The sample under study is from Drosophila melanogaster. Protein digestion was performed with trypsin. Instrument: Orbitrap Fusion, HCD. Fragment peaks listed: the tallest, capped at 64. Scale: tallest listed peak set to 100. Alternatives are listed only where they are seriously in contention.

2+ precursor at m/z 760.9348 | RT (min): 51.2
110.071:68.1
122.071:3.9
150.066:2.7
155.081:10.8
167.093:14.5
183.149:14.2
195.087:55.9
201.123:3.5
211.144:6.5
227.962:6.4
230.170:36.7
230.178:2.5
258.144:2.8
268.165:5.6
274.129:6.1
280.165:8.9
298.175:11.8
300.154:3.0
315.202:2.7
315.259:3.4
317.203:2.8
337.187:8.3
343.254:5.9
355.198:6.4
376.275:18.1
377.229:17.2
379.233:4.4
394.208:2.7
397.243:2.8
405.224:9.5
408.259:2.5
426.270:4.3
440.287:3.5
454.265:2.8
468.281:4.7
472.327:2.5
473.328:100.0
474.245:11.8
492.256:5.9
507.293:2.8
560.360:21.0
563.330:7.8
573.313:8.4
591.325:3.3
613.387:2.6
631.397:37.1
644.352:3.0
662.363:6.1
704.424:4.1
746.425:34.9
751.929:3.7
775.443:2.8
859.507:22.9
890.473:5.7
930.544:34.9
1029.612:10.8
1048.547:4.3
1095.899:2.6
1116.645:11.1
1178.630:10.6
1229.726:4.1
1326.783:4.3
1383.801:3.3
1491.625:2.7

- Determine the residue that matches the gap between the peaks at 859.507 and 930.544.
  The distance between the peaks is 71.037, which fits the residue mass of alanine (A), 71.037.

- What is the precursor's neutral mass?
  Mass (neutral) 1519.855 Da, computed as (m/z − 1.00728) × 2.

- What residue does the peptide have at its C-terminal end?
  Residue: lysine (K).

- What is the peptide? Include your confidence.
  HGPLSVAIDASPK(tmt)
Estimated confidence: high, 99%

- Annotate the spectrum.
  [(110.07, "imm H"), (155.08, "int(GP)"), (167.09, "a2"), (183.15, "int(PL-CO)"), (195.09, "b2"), (201.12, "int(LS)"), (211.14, "int(PL)"), (230.17, "intact tag"), (258.14, "int(SVA)"), (268.17, "int(GPL)"), (274.13, "b3-H2O"), (280.17, "int(PLS-H2O)"), (298.18, "int(PLS)"), (300.15, "int(AID)"), (355.20, "int(GPLS)"), (376.28, "y1"), (377.23, "a4"), (397.24, "int(PLSV)"), (405.22, "b4"), (468.28, "int(PLSVA)"), (473.33, "y2"), (474.25, "b5-H2O"), (492.26, "b5"), (560.36, "y3"), (563.33, "a6"), (573.31, "b6-H2O"), (591.33, "b6"), (613.39, "y4-H2O"), (631.40, "y4"), (644.35, "b7-H2O"), (662.36, "b7"), (746.43, "y5"), (751.93, "precursor-H2O^2+"), (775.44, "b8"), (859.51, "y6"), (890.47, "b9"), (930.54, "y7"), (1029.61, "y8"), (1048.55, "b11"), (1116.65, "y9"), (1229.73, "y10"), (1326.78, "y11"), (1383.80, "y12")]

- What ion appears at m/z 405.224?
  mz=405.224; ion=b4; description=the first 4 residues (HGPL), charge 1+

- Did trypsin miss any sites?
  It has none.

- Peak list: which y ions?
  y1, y2, y3, y4, y5, y6, y7, y8, y9, y10, y11 and y12.